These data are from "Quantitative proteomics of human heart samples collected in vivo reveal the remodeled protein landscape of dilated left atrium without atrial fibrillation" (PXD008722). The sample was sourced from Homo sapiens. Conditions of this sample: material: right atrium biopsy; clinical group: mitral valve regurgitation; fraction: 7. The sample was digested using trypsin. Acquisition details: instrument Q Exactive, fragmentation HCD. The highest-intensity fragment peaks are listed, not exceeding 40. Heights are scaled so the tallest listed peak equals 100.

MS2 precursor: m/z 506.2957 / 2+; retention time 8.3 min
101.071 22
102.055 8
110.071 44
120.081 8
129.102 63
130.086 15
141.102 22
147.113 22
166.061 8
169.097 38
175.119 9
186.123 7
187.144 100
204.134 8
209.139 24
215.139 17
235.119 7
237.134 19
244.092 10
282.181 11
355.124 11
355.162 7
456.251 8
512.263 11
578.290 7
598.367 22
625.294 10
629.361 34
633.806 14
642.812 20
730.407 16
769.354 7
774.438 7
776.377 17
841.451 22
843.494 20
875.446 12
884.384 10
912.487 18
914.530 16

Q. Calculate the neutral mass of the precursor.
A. Evaluating 2 × (m/z − 1.00728) gives 1010.577 Da.

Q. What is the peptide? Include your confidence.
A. PALTPEQKK [99%]

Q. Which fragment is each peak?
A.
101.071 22 imm. Q
102.055 8 imm. E
110.071 44 unassigned
120.081 8 unassigned
129.102 63 y(1)-H2O
130.086 15 y(1)-NH3
141.102 22 a(2)
147.113 22 y(1)
166.061 8 unassigned
169.097 38 b(2)
175.119 9 unassigned
186.123 7 unassigned
187.144 100 unassigned
204.134 8 unassigned
209.139 24 unassigned
215.139 17 unassigned
235.119 7 unassigned
237.134 19 unassigned
244.092 10 unassigned
282.181 11 b(3)
355.124 11 unassigned
355.162 7 int. PEQ
456.251 8 unassigned
512.263 11 unassigned
578.290 7 unassigned
598.367 22 unassigned
625.294 10 unassigned
629.361 34 y(5)
633.806 14 unassigned
642.812 20 unassigned
730.407 16 y(6)
769.354 7 unassigned
774.438 7 unassigned
776.377 17 unassigned
841.451 22 unassigned
843.494 20 y(7)
875.446 12 unassigned
884.384 10 unassigned
912.487 18 unassigned
914.530 16 y(8)

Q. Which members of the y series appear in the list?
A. y1, y5, y6, y7 and y8.